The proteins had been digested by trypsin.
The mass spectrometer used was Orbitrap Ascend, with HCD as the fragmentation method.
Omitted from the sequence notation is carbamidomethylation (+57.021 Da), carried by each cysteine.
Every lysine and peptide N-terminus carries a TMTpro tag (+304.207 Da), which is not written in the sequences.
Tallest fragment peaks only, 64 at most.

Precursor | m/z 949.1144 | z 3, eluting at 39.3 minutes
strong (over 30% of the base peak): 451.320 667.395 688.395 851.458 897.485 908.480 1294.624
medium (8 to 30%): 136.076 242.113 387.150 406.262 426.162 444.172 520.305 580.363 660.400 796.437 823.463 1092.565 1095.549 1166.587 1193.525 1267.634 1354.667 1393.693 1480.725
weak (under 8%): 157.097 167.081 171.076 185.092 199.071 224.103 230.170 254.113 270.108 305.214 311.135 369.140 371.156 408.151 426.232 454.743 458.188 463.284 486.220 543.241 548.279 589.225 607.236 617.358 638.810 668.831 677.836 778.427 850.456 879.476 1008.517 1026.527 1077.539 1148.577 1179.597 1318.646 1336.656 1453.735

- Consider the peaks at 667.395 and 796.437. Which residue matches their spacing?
  With a residue mass of 129.043, glutamate (E) matches the gap of 129.042.

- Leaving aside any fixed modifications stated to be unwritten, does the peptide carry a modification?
  Yes, the peptide bears phosphorylation on S16.

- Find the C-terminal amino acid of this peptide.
  Lysine, written K.

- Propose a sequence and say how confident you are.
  {"TGGPAYGPSSDVSTAS(+79.97)ETESEK": "99%"}

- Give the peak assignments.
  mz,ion
136.08,immonium Y
157.10,int. PS-CO
167.08,int. PS-H2O
185.09,int. PS
224.10,int. GPS-H2O
242.11,int. GPS
305.21,tag ion
387.15,int. PSSD
406.26,b(1)
451.32,y(1)
463.28,b(2)
486.22,int. PSSDV
520.31,b(3)
548.28,y(7)-H3PO4²⁺
580.36,y(2)
617.36,b(4)
660.40,a(5)
667.40,y(3)
677.84,y(10)-H3PO4²⁺
688.40,b(5)
778.43,y(4)-H2O
796.44,y(4)
823.46,a(6)
851.46,b(6)
879.48,y(5)-H2O
897.49,y(5)
908.48,b(7)
1008.52,y(6)-H2O
1026.53,y(6)
1092.57,b(9)
1095.55,y(7)-H3PO4
1166.59,y(8)-H3PO4
1179.60,b(10)
1193.53,y(7)
1267.63,y(9)-H3PO4
1294.62,b(11)
1354.67,y(10)-H3PO4
1393.69,b(12)
1453.74,y(11)-H3PO4
1480.73,b(13)